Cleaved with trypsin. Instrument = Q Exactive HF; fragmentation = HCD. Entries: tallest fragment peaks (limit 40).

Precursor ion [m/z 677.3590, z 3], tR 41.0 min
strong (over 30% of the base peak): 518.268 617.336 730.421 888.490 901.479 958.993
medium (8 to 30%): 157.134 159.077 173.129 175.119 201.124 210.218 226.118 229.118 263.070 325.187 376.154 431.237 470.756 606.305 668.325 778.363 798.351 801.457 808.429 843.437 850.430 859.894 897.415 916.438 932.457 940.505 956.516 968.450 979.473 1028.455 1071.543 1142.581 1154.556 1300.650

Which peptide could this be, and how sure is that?
IDSVNRITGN[+0.9840]ASAIVSNAAR
Match probability: 95%
Close rivals: none close

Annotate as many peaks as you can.
175.119 y1, 431.237 y4, 518.268 y5, 617.336 y6, 730.421 y7, 801.457 y8, 888.490 y9, 808.429 y16 2+, 901.479 y18 2+, 958.993 y19 2+, 229.118 b2, 956.516 b9, 1071.543 b10, 1142.581 b11, 1300.650 b13, 606.305 b12-H2O 2+, 201.124 a2, 159.077 internal TG

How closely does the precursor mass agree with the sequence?
Calculation gives m/z 677.3590, hence an error of 0.0 ppm.

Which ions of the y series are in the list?
y1, y4, y5, y6, y7, y8, y9, y16, y18 and y19.